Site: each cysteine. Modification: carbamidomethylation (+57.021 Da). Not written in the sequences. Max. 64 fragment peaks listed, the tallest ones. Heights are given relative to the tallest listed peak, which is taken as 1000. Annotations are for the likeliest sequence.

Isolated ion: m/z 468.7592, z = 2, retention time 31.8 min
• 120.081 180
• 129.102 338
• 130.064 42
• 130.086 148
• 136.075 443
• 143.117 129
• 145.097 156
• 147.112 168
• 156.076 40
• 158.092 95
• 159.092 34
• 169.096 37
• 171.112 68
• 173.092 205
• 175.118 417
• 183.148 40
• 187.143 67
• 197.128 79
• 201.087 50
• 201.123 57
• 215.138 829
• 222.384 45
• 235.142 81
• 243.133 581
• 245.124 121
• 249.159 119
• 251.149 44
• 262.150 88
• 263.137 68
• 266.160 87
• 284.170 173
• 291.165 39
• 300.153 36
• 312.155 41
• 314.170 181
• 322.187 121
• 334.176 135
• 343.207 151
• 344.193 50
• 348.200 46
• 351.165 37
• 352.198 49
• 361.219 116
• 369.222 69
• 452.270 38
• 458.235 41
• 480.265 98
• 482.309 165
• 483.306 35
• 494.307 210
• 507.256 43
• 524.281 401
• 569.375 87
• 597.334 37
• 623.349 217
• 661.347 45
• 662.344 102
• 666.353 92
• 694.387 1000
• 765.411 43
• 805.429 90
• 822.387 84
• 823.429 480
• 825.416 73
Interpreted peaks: [(694.387, "y_6"), (215.138, "a_2"), (243.133, "b_2"), (823.429, "y_7"), (136.075, "Imm-Y"), (175.118, "y_1"), (524.281, "y_4"), (623.349, "y_5"), (173.092, "internal EA-CO"), (314.170, "b_3"), (343.207, "y_3-H2O"), (334.176, "internal AVY"), (143.117, "internal AV-CO"), (245.124, "y_2-NH3"), (361.219, "y_3"), (158.092, "y_1-NH3"), (262.150, "y_2"), (235.142, "internal VY-CO"), (263.137, "internal VY"), (171.112, "internal AV"), (201.087, "internal EA"), (344.193, "y_3-NH3"), (507.256, "y_4-NH3"), (300.153, "internal EAV")]
Leading candidate: IEAVYVSR
Reliability: almost certain
Modified residues: none
Explained intensity: 63%
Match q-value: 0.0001
Organism: Mus musculus
Precursor neutral mass: 935.504 Da

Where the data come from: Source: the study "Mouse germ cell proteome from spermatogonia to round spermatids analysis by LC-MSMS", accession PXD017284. The sample material stems from Mus musculus. Sample details: material: male germ cells; fraction: fraction 2. Cleavage enzyme: trypsin. Which instrument and fragmentation? Q Exactive HF and HCD.